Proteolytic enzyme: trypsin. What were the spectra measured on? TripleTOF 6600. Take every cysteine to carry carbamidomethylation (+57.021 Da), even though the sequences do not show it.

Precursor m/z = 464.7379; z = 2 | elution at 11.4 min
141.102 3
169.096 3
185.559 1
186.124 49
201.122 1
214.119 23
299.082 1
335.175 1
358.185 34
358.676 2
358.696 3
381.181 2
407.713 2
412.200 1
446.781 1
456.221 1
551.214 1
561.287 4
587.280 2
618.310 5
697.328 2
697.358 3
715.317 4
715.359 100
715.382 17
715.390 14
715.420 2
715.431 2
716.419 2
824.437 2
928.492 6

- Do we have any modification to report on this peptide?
  Negative.

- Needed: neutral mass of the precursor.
  First m/z − 1.00728, then × 2: 927.461 Da.

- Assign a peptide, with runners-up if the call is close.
  NVPGPESTK
Est. probability: 0.99

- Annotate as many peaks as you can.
  a2 (186.124) | b2 (214.119) | y7²⁺ (358.185) | internal PGPE (381.181) | y8²⁺ (407.713) | prec-NH3²⁺ (456.221) | y5 (561.287) | y6 (618.310) | y7-H2O (697.358) | y7 (715.359)

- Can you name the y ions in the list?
  y5, y6, y7 and y8.

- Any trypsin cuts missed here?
  Zero missed sites.

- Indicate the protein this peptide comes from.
  Uncharacterized protein (T265_15836, A0A074YVH4), residues 37 to 45.